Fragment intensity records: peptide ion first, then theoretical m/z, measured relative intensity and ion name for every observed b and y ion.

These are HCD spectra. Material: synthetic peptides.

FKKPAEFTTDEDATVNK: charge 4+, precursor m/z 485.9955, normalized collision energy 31
147.113 35 y1
231.140 7 y4(2+)
261.156 82 y2
266.658 5 y5(2+)
276.171 28 b2
286.681 2 b5(2+)
351.203 6 b6(2+)
360.224 62 y3
404.266 6 b3
424.737 7 b7(2+)
461.272 100 y4
475.261 32 b8(2+)
525.785 15 b9(2+)
532.309 54 y5
547.254 3 y10(2+)
572.355 3 b5
583.298 98 b10(2+)
647.336 41 y6
647.819 26 b11(2+)
701.398 15 b6
705.333 35 b12(2+)
740.851 3 b13(2+)
776.378 4 y7
848.466 7 b7
891.405 7 y8
949.514 7 b8
1165.589 3 b10

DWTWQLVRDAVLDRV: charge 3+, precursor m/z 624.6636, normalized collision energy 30
274.187 7 y2
302.114 22 b2
389.214 2 y3
403.161 4 b3
472.270 10 y8(2+)
502.298 8 y4
521.804 9 y9(2+)
578.346 12 y10(2+)
600.793 1 b9(2+)
601.367 5 y5
642.375 26 y11(2+)
672.404 4 y6
735.415 51 y12(2+)
785.939 100 y13(2+)
787.431 4 y7
1271.617 2 b10

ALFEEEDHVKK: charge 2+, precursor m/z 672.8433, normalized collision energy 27
147.113 16 y1
185.128 31 b2
275.208 16 y2
332.197 13 b3
374.276 5 y3
442.727 2 y7(2+)
461.239 5 b4
507.249 6 y8(2+)
511.335 19 y4
580.783 100 y9(2+)
590.282 3 b5
599.791 2 b10(2+)
626.362 9 y5
637.325 18 y10(2+)
719.325 2 b6
755.405 13 y6
834.352 5 b7
884.447 27 y7
971.411 7 b8
1013.490 30 y8
1070.479 12 b9
1160.558 37 y9
1198.574 8 b10

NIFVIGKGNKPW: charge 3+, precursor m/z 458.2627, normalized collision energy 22
205.097 2 y1
228.134 10 b2
302.150 3 y2
375.203 1 b3
393.716 4 y7(2+)
450.259 16 y8(2+)
499.793 18 y9(2+)
573.327 100 y10(2+)
601.309 2 y5
629.869 5 y11(2+)
786.426 3 y7
899.510 2 y8

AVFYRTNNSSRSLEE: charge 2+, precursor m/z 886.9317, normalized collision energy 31
148.060 8 y1
171.113 19 b2
277.103 11 y2
318.181 16 b3
637.346 16 b5
648.826 27 b11(2+)
692.342 8 b12(2+)
748.884 10 b13(2+)
801.879 8 y13(2+)
807.384 13 y7
813.405 100 b14(2+)
852.436 11 b7
1035.470 11 y9
1136.518 33 y10

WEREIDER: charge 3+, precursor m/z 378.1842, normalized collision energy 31
175.119 23 y1
304.162 100 y2
409.212 10 y6(2+)
415.196 4 b6(2+)
419.188 17 y3
473.733 35 y7(2+)
532.273 5 y4
601.273 1 b4
661.315 8 y5